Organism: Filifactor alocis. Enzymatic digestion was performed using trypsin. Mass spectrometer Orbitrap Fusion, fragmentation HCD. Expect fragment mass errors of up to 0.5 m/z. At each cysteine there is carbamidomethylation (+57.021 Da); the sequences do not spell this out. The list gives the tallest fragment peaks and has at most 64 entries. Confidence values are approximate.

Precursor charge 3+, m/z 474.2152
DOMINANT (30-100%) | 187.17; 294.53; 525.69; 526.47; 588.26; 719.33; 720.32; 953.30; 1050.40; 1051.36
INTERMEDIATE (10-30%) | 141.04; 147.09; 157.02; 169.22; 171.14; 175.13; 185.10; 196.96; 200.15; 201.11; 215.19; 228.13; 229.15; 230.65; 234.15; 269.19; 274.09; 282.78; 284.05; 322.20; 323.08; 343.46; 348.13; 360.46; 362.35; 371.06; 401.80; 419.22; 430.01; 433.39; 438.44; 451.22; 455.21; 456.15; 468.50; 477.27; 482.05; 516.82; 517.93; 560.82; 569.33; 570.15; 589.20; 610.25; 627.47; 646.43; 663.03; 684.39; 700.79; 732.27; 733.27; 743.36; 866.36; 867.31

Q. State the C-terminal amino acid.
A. It is arginine (R).

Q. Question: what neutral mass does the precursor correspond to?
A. By the relation M = (m/z − 1.00728) × 3, M is 1419.624 Da.

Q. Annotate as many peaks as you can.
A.
175.13 y1
322.20 y2
451.22 y3
588.26 y4
294.53 y4²⁺
719.33 y5
866.36 y6
953.30 y7
477.27 y7²⁺
1050.40 y8
525.69 y8²⁺
569.33 y9²⁺
284.05 b3
371.06 b4
269.19 b6-H2O²⁺
141.04 a2
589.20 y4 13C
867.31 y6 13C

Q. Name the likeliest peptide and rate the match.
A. PADSPSFMHEFR [99%]

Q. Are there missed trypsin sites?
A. Zero missed sites.

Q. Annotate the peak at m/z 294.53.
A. You are looking at y4²⁺ at m/z 294.53, which corresponds to the last 4 residues (HEFR), charge 2+.